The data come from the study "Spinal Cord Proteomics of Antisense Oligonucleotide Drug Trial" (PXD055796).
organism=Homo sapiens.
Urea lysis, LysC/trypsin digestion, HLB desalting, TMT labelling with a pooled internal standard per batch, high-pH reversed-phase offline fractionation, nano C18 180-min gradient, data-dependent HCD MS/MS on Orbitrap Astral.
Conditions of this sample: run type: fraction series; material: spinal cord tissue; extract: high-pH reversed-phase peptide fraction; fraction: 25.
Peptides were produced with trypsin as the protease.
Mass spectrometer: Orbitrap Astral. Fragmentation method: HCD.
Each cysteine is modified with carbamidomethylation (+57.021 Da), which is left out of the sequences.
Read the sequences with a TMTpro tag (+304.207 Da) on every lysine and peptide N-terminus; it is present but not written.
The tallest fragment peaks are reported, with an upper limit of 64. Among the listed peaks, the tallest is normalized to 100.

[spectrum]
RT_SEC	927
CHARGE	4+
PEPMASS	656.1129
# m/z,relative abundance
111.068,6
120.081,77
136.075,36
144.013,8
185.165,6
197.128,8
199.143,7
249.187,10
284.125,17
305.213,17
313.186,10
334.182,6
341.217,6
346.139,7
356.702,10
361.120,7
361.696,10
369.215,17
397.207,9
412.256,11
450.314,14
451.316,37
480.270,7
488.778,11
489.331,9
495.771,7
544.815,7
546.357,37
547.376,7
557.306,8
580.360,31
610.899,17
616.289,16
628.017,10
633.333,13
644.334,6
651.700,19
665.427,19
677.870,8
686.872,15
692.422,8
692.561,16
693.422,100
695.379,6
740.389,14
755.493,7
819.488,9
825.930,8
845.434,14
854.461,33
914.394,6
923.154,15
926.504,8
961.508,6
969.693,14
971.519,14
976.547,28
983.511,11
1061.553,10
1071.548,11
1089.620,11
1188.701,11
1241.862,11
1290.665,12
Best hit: ALGFPEGLVIQAYFACEK (high, 99%)
Mods: only the fixed ones; Chemical formula: C110[13C]14H191N23[15N]4O32S; Calculated monoisotopic mass: 2620.4220 Da; Precursor error: +0.2 ppm; Protein: UV excision repair protein RAD23 homolog B (RAD23B, P54727); Precursor neutral mass: 2620.422 Da; Order not shown by the fragments: A1-L2, P5-G7, I10-A15
Annotation:
ion	m/z
Imm-F	120.081
Imm-Y	136.075
int PEG	284.125
tag ion	305.213
int IQA	313.186
int VIQ	341.217
y3-H2O^2	361.696
y4-H2O^2	397.207
int VIQA	412.256
y1	451.316
b2	489.331
b3	546.357
y2	580.360
a4	665.427
b4	693.422
y3	740.389
b7	976.547
b8	1089.620
b9	1188.701